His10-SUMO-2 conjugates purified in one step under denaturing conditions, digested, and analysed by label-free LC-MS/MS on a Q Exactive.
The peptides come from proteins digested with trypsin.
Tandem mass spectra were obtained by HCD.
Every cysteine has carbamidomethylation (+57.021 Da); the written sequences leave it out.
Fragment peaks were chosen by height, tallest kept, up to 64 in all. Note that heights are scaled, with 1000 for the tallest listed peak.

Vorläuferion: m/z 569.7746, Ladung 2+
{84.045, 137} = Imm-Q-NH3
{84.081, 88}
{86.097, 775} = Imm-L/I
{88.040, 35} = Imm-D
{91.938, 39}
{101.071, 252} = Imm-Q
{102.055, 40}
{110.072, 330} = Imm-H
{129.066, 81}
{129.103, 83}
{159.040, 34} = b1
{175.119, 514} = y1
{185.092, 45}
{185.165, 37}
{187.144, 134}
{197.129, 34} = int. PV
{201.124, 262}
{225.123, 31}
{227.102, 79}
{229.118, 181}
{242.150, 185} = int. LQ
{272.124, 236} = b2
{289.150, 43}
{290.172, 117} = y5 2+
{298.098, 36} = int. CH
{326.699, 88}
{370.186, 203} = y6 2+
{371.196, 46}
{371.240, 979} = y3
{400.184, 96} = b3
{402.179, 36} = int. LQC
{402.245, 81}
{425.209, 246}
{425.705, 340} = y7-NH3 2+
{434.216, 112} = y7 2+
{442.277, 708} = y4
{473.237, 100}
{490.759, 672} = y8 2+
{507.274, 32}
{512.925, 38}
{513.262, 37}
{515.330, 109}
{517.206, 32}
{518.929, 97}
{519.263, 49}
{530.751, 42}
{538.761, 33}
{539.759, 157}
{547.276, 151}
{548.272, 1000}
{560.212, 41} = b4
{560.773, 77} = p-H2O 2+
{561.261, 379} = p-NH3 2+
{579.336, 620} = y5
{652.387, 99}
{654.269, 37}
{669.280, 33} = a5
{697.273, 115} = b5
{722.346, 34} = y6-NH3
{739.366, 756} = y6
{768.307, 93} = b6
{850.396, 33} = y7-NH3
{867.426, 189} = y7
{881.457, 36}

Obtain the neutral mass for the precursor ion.
1137.535 Da, which is the difference m/z − 1.00728 multiplied by 2.

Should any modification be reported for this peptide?
The answer is yes: carbamylation on the N-terminus.

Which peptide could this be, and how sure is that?
(+43.01)-DLQCHAPVR - firm, 99%

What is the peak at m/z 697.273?
The peak at m/z 697.273 is assigned to b5, which represents the first 5 residues (DLQCH), charge 1+.